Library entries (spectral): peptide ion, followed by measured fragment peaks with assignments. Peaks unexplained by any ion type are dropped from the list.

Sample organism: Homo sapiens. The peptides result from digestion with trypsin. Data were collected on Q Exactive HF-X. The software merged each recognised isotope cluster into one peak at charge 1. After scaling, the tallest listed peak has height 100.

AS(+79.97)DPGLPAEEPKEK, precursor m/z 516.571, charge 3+
BEGIN PEAKS
(201.09,2.2) <int. AE>
(226.16,6.0) <int. PK>
(256.09,7.3) <b(3)-98>
(258.15,1.7) <y(2)-18>
(268.17,9.4) <int. PGL>
(270.11,2.2) <int. DPG>
(276.16,2.3) <y(2)>
(298.14,3.5) <int. PAE>
(355.20,3.5) <int. EPK>
(410.17,6.7) <b(5)-98>
(427.18,3.8) <int. PAEE>
(483.29,2.1) <y(4)-18>
(501.30,25.9) <y(4)>
(523.25,24.0) <b(6)-98>
(612.34,6.4) <y(5)-18>
(620.30,1.7) <b(7)-98>
(630.35,5.6) <y(5)>
(652.33,2.6) <int. PAEEPK>
(741.37,4.8) <y(6)-18>
(759.39,12.4) <y(6)>
(812.41,1.7) <y(7)-18>
(830.43,12.6) <y(7)>
(909.47,6.6) <y(8)-18>
(927.48,100.0) <y(8)>
(1040.56,3.0) <y(9)>
(1097.59,2.8) <y(10)>
(1176.64,1.5) <y(11)-18>
(1194.64,27.2) <y(11)>
END PEAKS
Match confidence: 99%

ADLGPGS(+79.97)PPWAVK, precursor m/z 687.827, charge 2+
BEGIN PEAKS
(246.18,5.3) <y(2)>
(258.12,7.5) <int. WA>
(282.14,3.4) <b(3)-18>
(286.14,4.2) <int. DLG>
(300.15,3.6) <b(3)>
(317.22,7.2) <y(3)>
(322.08,9.8) <int. PGS(+79.97)>
(357.18,5.5) <b(4)>
(452.23,5.1) <int. PPWA>
(460.75,11.7) <y(9)-98^2+>
(489.26,22.4) <y(10)-98^2+>
(538.25,12.8) <y(10)^2+>
(551.30,6.1) <int. PPWAV>
(600.35,6.6) <y(5)>
(697.40,100.0) <y(6)>
(766.43,50.0) <y(7)-98>
(823.45,15.3) <y(8)-98>
(864.41,3.3) <y(7)>
(920.50,28.0) <y(9)-98>
(960.46,3.5) <b(10)-98>
(977.52,24.8) <y(10)-98>
(1018.48,66.6) <y(9)>
(1031.50,4.7) <b(11)-98>
(1075.49,14.0) <y(10)>
(1090.60,4.2) <y(11)-98>
END PEAKS
Match confidence: 99%